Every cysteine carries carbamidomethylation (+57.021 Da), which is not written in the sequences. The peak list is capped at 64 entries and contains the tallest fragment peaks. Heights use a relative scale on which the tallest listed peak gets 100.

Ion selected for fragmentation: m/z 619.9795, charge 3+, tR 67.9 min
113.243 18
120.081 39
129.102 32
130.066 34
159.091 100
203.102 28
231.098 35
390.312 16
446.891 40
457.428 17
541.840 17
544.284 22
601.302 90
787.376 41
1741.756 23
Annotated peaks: imm W at 159.091 | y6 at 601.302 | y7 at 787.376 | b2 at 231.098 | a2 at 203.102 | y5 at 544.284
Proposed peptide: TELVAWAVSNWGPNSAR - high
PTMs: none
Molecular formula: C83H124N24O25
Precursor mass error: -0.1 ppm
Share of listed intensity explained: 57%
Bond coverage: 4 of 16
From protein: 4-galactosyl-N-acetylglucosaminide 3-alpha-L-fucosyltransferase FUT6 (FUT6, P51993)
Measured neutral mass: 1856.917 Da

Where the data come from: Sample organism: Homo sapiens. Experimental condition: material: well-differentiated pediatric bronchial epithelial cell culture secretome; time: 96 hours post-infection. Peptides were generated by digestion with trypsin. The fragmentation method was HCD, and the measurements were made on Q Exactive.